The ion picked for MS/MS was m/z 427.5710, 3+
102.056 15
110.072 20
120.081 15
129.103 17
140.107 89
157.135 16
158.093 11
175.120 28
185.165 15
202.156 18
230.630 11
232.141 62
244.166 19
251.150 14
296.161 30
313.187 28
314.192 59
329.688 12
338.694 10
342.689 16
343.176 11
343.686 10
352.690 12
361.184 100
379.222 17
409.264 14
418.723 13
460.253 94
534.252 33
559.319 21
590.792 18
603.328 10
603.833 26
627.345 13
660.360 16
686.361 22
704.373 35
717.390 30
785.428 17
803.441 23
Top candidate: EK(+56.03)LHGTVVEGR
ID confidence: very likely, 90%
Could also be: none close
Modifications: propionylation on K2; Molecular formula: C55H93N17O18; Precursor mass error: +2.1 ppm; Share of listed intensity explained: 52%; Bonds covered: 6 of 10; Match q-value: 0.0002; Precursor neutral mass: 1279.691 Da; Order taken from the database: E1-H4, G5-T6
What each peak is:
* 175.120 = y1
* 232.141 = y2
* 361.184 = y3
* 460.253 = y4
* 230.630 = y4 2+
* 559.319 = y5
* 717.390 = y7
* 158.093 = y1-NH3
* 343.176 = y3-H2O
* 418.723 = y8-H2O 2+
* 296.161 = b2-H2O
* 603.328 = b5-H2O
* 704.373 = b6-H2O
* 352.690 = b6-H2O 2+
* 803.441 = b7-H2O
* 102.056 = a1
* 251.150 = internal LH
* 110.072 = immonium H

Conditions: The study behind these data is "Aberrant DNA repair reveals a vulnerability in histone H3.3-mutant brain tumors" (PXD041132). The sample originates from Homo sapiens. Total extracts run on SDS-PAGE; histone and SNAP-H3.3 bands excised, propionylated, trypsin digested, C8 StageTip cleaned; C18 nanoLC 50-min gradient, Q Exactive HF DDA top10. Peptides were generated by digestion with trypsin. The measurements used Q Exactive HF as the mass spectrometer and HCD for fragmentation.